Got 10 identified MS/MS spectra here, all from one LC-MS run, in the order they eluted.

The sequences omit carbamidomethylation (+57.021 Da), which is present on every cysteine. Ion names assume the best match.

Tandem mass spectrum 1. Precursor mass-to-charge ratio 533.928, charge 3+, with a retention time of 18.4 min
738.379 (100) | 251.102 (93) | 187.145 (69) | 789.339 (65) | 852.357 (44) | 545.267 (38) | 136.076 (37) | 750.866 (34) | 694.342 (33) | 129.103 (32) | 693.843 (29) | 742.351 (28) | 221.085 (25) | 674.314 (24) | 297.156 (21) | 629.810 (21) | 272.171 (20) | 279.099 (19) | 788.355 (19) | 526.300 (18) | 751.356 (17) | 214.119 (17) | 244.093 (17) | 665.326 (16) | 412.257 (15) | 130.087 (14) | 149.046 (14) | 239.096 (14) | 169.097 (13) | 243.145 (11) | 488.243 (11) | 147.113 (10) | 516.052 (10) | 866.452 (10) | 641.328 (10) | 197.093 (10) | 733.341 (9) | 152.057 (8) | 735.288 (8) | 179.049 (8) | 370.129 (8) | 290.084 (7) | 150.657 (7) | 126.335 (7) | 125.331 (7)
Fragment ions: 147.113 y1 +K, 412.257 y4 +PPA, 526.300 y6 +GG, 641.328 y7 +D, 738.379 y8 +P, 629.810 y12++, 665.326 y13++ +A, 693.843 y14++ +G, 750.866 y15++ +N, 214.119 b2 +VN, 129.103 y1-H2O, 130.087 y1-NH3, 742.351 y15-NH3++, 197.093 b2-NH3, 243.145 a3, 244.093 internal GAD, 136.076 imm(Y), 694.342 y14++ M+1
Best hit: VNGADYNKPDGGPPAK 0.99

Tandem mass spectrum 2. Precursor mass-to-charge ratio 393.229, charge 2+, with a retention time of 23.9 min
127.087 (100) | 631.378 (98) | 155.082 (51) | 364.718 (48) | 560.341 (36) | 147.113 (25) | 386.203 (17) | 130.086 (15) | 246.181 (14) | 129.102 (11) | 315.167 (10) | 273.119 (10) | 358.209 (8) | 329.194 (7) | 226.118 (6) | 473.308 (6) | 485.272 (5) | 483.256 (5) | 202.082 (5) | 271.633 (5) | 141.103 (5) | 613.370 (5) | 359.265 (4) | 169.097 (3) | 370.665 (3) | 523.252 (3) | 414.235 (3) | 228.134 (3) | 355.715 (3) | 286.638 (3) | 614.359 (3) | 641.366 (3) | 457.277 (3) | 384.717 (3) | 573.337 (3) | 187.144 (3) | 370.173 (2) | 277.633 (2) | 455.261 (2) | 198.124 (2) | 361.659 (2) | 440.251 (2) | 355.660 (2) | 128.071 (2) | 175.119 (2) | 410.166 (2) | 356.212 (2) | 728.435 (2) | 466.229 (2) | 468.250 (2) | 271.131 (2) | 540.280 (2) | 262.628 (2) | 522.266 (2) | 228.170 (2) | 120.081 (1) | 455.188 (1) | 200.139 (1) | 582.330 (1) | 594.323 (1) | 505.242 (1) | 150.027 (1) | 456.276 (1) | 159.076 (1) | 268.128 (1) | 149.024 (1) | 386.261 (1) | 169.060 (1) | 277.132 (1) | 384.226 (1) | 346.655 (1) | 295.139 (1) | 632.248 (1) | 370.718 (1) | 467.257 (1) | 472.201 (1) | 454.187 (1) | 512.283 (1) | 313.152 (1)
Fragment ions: 147.113 y1 +K, 246.181 y2 +V, 359.265 y3 +L, 473.308 y4 +N, 560.341 y5 +S, 631.378 y6 +A, 728.435 y7 +P, 364.718 y7++, 155.082 b2 +GP, 226.118 b3 +A, 313.152 b4 +S, 540.280 b6 +NL, 129.102 y1-H2O, 130.086 y1-NH3, 228.170 y2-H2O, 613.370 y6-H2O, 355.715 y7-H2O++, 295.139 b4-H2O, 410.166 b5-NH3, 522.266 b6-H2O, 523.252 b6-NH3, 127.087 a2, 198.124 a3, 512.283 a6, 384.226 precursor-H2O++, 384.717 precursor-NH3++, 141.103 internal PA-CO, 159.076 internal AS, 169.097 internal PA, 200.139 internal NL-CO, 202.082 internal SN, 228.134 internal NL, 273.119 internal ASN, 315.167 internal SNL, 370.173 internal PASN, 386.203 internal ASNL, 414.235 internal SNLV, 483.256 internal PASNL
Best hit: GPASNLVK 0.99

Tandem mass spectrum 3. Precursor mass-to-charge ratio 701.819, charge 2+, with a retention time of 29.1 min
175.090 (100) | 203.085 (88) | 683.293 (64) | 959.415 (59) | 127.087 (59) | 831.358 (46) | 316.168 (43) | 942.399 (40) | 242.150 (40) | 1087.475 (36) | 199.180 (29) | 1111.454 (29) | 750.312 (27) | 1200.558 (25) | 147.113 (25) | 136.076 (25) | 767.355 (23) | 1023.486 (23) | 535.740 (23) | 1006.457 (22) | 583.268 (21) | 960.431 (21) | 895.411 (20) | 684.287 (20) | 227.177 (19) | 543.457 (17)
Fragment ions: 147.113 y1 +K, 831.358 y7, 959.415 y8 +Q, 1087.475 y9 +Q, 1200.558 y10 +L, 203.085 b2 +AM, 316.168 b3 +L, 767.355 y7-CH4SO, 895.411 y8-CH4SO, 175.090 a2, 242.150 internal LQ, 136.076 imm(Y)
Best hit: AMLQQDM[Oxidation]TGYTK 0.90

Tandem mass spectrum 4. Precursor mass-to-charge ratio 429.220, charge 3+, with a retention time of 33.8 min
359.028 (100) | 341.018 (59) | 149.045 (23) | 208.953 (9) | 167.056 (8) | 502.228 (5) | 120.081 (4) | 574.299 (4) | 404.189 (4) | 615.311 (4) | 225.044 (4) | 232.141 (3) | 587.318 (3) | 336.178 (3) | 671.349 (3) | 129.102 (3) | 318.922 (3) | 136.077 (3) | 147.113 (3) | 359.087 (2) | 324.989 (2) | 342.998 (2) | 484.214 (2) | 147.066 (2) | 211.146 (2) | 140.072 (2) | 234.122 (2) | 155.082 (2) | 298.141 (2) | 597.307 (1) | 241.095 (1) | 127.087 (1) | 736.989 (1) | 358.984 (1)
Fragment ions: 232.141 y2 +GR, 404.189 y4 +GD, 574.299 y6 +GI, 671.349 y7 +P, 336.178 y7++, 502.228 b4, 615.311 b5 +L, 484.214 b4-H2O, 597.307 b5-H2O, 587.318 a5
Best hit: REESLPGIGDGR 0.90

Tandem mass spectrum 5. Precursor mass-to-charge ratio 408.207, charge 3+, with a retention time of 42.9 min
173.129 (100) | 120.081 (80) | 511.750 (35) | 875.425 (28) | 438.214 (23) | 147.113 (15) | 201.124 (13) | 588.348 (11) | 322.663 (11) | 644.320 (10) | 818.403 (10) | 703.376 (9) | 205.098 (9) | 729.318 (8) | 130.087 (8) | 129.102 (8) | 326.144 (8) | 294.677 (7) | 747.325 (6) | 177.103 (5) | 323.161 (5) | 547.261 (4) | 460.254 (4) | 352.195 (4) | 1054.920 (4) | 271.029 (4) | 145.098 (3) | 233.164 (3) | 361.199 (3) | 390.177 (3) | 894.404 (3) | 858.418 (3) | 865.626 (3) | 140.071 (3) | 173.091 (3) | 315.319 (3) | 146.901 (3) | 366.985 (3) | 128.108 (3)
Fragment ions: 147.113 y1 +K, 588.348 y5, 294.677 y5++, 703.376 y6 +D, 352.195 y6++, 818.403 y7 +D, 875.425 y8 +G, 438.214 y8++, 511.750 y9++ +F, 201.124 b2 +SL, 129.102 y1-H2O, 130.087 y1-NH3, 173.129 a2, 177.103 internal FG-CO, 205.098 internal FG, 120.081 imm(F)
Best hit: SLFGDDLRGDK 0.99

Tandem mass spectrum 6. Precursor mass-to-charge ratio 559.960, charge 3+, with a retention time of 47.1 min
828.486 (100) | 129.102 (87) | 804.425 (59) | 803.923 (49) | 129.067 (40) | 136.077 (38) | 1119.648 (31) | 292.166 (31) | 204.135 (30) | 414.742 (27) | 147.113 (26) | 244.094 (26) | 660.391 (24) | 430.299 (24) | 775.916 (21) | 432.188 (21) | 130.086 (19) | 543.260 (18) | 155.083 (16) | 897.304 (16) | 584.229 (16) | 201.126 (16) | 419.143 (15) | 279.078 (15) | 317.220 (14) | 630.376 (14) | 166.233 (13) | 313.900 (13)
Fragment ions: 147.113 y1 +K, 204.135 y2 +G, 317.220 y3 +L, 430.299 y4 +L, 630.376 y6 +AE, 828.486 y8 +PT, 414.742 y8++, 1119.648 y10 +YK, 660.391 y12++ +TV, 803.923 y15++ +GDD, 129.067 b2 +AG, 244.094 b3 +D, 129.102 y1-H2O, 130.086 y1-NH3, 201.126 internal TV, 292.166 internal YK, 136.077 imm(Y), 804.425 y15++ M+1
Best hit: AGDDTVYKPTAELLGK 0.99

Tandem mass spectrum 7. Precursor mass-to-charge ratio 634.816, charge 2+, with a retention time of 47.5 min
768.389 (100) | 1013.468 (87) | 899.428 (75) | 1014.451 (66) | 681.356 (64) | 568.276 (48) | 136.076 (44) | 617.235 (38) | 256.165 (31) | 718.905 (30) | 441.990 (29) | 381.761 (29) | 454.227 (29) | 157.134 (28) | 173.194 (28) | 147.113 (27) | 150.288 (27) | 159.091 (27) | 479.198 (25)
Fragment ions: 147.113 y1 +K, 454.227 y4 +GYS, 568.276 y6 +GG, 681.356 y7 +L, 768.389 y8 +S, 899.428 y9 +M, 1013.468 y10 +N, 256.165 b3 +AAI, 136.076 imm(Y)
Best hit: AAINMSLGGGYSK 0.99

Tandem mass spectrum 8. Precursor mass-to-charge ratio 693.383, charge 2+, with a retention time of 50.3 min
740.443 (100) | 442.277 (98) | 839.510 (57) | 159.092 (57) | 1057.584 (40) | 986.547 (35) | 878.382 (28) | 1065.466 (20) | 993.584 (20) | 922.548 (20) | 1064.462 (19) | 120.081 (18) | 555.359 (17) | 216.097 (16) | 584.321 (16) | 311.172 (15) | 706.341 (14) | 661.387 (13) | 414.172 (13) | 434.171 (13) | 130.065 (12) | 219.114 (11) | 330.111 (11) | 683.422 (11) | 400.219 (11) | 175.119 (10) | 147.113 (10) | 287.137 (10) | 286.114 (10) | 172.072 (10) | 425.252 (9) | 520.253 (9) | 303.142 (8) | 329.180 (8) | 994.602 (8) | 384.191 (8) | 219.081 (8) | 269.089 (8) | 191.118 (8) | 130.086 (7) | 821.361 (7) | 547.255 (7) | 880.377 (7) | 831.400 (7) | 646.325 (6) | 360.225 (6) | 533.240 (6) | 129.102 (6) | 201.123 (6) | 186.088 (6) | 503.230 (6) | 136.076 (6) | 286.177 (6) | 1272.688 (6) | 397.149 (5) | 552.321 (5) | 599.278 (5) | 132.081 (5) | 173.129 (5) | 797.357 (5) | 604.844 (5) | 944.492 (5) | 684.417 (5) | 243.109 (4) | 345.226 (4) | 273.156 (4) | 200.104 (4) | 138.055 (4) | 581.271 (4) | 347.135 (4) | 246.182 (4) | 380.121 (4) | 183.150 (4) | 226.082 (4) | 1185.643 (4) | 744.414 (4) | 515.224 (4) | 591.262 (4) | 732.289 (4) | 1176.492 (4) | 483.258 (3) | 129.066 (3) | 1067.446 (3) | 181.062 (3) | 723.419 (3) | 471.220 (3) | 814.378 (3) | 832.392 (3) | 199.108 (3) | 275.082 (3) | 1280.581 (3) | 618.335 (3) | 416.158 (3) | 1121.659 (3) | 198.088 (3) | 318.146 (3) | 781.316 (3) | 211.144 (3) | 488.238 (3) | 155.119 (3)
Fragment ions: 175.119 y1 +R, 345.226 y3 +GL, 442.277 y4 +P, 555.359 y5 +I, 683.422 y6 +Q, 740.443 y7 +G, 839.510 y8 +V, 986.547 y9 +M[Oxidation], 1057.584 y10 +A, 1185.643 y11 +Q, 1272.688 y12 +S, 201.123 b2 +IS, 329.180 b3 +Q, 400.219 b4 +A, 547.255 b5 +M[Oxidation], 646.325 b6 +V, 831.400 b8 +GQ, 944.492 b9 +I, 425.252 y4-NH3, 723.419 y7-NH3, 922.548 y9-CH4SO, 993.584 y10-CH4SO, 311.172 b3-H2O, 483.258 b5-CH4SO, 814.378 b8-NH3, 173.129 a2, 661.387 precursor-CH4SO++, 183.150 internal IP-CO, 186.088 internal GQ, 198.088 internal SQ-H2O, 200.104 internal QA, 211.144 internal IP, 216.097 internal SQ, 219.081 internal AM[Oxidation], 287.137 internal SQA, 318.146 internal AM[Oxidation]V, 434.171 internal SQAM[Oxidation]
Best hit: ISQAM[Oxidation]VGQIPGLR 0.99

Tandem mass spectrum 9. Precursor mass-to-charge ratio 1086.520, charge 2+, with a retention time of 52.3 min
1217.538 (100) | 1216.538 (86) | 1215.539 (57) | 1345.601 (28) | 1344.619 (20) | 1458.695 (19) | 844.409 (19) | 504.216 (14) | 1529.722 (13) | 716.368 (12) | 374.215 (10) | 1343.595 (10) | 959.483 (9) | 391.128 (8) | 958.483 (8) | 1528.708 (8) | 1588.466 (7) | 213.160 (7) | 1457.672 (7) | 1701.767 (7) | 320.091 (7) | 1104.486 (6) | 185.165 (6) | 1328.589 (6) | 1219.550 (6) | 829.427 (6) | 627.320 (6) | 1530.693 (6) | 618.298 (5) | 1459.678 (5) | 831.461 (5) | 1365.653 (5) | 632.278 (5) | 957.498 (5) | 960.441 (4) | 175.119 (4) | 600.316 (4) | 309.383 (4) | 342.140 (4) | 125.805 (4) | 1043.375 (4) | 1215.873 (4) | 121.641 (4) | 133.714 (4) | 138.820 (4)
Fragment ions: 175.119 y1 +R, 374.215 y3 +QA, 844.409 y7, 1215.539 y10 +PCN, 1343.595 y11 +Q, 213.160 b2 +LV, 716.368 b7, 627.320 b6-H2O, 185.165 a2, 320.091 internal DGM[Oxidation], 391.128 internal DGM[Oxidation]A, 1216.538 y10 M+1, 1217.538 y10 M+2
Best hit: LVIDGM[Oxidation]ALQPCNPNCVQAR 0.90

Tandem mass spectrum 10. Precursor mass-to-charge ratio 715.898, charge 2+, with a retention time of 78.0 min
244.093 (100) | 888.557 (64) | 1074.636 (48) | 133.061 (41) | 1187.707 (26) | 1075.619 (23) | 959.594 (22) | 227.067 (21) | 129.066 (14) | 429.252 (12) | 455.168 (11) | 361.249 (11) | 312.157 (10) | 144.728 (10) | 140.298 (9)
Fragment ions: 361.249 y3 +TLK, 888.557 y8, 959.594 y9 +A, 1187.707 y11 +LD, 244.093 b2 +DQ, 227.067 b2-NH3, 429.252 internal APLF
Best hit: DQLDAPLFAVTLK 0.90

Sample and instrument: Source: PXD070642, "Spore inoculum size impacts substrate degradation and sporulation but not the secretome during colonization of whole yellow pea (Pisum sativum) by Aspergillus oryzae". Species in the dataset: Lathyrus oleraceus and Aspergillus oryzae RIB40. Sample details: material: aqueous extract of colonized pea; time: 7 days; medium: whole yellow pea (solid-state fermentation). The enzyme used for digestion was trypsin. The peptides were measured on Orbitrap Exploris 480.